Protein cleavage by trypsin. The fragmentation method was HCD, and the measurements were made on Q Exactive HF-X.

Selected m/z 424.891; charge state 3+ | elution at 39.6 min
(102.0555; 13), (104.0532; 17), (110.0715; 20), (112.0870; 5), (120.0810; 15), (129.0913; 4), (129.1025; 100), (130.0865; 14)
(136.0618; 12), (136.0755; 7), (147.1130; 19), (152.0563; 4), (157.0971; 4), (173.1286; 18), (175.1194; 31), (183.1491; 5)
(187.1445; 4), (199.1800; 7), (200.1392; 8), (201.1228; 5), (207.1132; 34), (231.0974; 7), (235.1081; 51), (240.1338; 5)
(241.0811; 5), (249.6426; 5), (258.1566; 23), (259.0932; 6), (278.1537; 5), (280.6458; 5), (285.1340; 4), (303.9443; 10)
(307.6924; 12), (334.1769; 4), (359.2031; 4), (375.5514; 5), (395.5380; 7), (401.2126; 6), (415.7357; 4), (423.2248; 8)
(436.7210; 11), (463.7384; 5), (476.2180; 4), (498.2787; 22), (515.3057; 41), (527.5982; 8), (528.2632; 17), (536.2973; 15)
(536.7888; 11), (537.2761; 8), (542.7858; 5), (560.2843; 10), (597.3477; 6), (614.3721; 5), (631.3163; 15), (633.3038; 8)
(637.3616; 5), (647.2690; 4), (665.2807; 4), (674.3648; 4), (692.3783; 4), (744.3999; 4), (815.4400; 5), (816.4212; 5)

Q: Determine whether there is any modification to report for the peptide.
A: None.

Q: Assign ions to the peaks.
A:
mz,ion
147.11,y1
423.22,y3
560.28,y4
280.65,y4 2+
631.32,y5
744.40,y6
815.44,y7
401.21,y10 3+
200.14,b2
129.10,y1-H2O
130.09,y1-NH3
463.74,y8-H2O 2+
528.26,y9-H2O 2+
102.06,immonium E
110.07,immonium H
120.08,immonium F

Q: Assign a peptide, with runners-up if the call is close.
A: AKEEALAHFEK 0.99